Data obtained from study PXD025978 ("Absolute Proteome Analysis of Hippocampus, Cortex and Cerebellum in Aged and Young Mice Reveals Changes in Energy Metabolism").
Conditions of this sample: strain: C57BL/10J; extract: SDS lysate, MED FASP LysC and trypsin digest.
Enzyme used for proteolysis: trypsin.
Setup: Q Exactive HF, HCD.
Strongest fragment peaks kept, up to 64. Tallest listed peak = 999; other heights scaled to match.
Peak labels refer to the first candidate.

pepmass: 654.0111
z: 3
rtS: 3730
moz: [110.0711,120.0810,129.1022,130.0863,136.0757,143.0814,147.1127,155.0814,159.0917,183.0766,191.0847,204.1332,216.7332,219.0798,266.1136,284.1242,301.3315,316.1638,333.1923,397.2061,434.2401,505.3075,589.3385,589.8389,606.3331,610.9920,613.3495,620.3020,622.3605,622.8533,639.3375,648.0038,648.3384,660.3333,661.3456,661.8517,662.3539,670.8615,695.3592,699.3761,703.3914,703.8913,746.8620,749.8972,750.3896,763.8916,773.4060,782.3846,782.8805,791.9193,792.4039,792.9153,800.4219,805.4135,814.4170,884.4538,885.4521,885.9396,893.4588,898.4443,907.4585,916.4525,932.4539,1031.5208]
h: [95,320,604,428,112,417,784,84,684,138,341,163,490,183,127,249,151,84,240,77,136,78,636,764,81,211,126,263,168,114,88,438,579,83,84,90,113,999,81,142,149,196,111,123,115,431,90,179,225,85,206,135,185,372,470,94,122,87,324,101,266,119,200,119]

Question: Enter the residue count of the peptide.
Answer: Length: 16 residues.

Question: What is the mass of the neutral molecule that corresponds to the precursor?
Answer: It comes to 1959.011 Da, via (m/z − 1.00728) × 3.

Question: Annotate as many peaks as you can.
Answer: y(1) at 147.1127; y(2) at 333.1923; y(3) at 434.2401; y(5) at 620.3020; y(11)²⁺ at 660.3333; y(15)³⁺ at 610.9920; b(8)²⁺ at 505.3075; b(10)²⁺ at 613.3495; b(11)²⁺ at 670.8615; b(12)²⁺ at 699.3761; b(13)²⁺ at 763.8916; b(14)²⁺ at 814.4170; b(15)²⁺ at 907.4585; y(1)-H2O at 129.1022; y(1)-NH3 at 130.0863; y(2)-NH3 at 316.1638; b(11)-H2O²⁺ at 661.8517; b(11)-NH3²⁺ at 662.3539; b(14)-H2O²⁺ at 805.4135; b(15)-H2O²⁺ at 898.4443; prec-H2O³⁺ at 648.0038; prec-NH3³⁺ at 648.3384; immonium W at 159.0917

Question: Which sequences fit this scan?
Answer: ERELIVLRSEN[+0.9840]GETWK, 98%